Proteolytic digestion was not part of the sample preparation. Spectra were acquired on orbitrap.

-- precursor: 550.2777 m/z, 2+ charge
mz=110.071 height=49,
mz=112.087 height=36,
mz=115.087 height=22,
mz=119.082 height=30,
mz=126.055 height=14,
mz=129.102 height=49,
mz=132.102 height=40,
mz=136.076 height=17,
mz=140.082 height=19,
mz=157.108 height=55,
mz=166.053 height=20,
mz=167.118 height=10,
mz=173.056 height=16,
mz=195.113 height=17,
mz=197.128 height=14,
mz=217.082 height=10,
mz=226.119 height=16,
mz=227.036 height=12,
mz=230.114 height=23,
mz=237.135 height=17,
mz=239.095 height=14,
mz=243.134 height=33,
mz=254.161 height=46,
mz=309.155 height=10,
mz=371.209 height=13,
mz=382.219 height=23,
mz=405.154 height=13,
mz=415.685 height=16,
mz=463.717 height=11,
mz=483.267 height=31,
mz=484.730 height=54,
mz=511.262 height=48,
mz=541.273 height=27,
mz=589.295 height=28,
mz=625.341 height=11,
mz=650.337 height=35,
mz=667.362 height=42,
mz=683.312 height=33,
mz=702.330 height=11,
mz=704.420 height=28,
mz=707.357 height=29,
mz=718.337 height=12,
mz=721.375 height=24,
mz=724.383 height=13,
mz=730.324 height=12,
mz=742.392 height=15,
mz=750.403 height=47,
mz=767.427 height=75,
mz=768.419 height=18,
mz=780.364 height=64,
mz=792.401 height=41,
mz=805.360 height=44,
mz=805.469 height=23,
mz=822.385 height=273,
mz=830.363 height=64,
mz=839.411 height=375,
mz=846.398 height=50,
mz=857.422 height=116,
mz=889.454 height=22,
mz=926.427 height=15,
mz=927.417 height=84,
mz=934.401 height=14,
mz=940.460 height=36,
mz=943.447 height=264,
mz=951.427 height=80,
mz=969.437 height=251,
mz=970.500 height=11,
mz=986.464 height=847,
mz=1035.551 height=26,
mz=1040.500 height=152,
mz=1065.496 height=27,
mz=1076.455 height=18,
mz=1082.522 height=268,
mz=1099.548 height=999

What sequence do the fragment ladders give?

Precursor (2+) at m/z 550.2777: neutral mass 1098.541 Da.

From the C-terminus, the y series, with water plus one proton (19.018) as its origin:
y1 132.102: +113.084 = L/I
y 589.295: +457.193 = residues left unassigned
y 718.337: +129.042 = E
y 846.398: +128.061 = Q
y 943.447: +97.049 = P
Gap from the last y ion to MH+: 156.10 = R

b-ion series, N-terminus onward, starting at 1.007 (a proton):
b2 254.161: +253.154 = tentatively P + R, order unknown
b3 382.219: +128.058 = Q
b4 511.262: +129.043 = E
b5 667.362: +156.100 = R
b6 724.383: +57.021 = G
b7 839.411: +115.028 = D
Last b ion to whole peptide (MH+, less water): 242.13 = tentatively E + L/I, or K + N, order unknown

The complement of y 132.102 lies 129.04 from b 839.411: E

Sequence matched: RPQERGDEL (theoretical mass 1098.542 Da). The mass differences alone cannot distinguish L from I.

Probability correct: 99%
Peak labels:
112.09: imm. R-NH3
132.10: y(1)
237.14: b(2)-NH3
243.13: y(2)-H2O
254.16: b(2)
382.22: b(3)
463.72: y(8)-NH3²⁺
483.27: a(4)
484.73: b(8)²⁺
511.26: b(4)
541.27: precursor-H2O²⁺
589.30: y(5)
650.34: b(5)-NH3
667.36: b(5)
683.31: internal PQERGD
707.36: b(6)-NH3
718.34: y(6)
724.38: b(6)
822.39: b(7)-NH3
839.41: b(7)
846.40: y(7)
926.43: y(8)-NH3
943.45: y(8)
951.43: b(8)-NH3
1099.55: precursor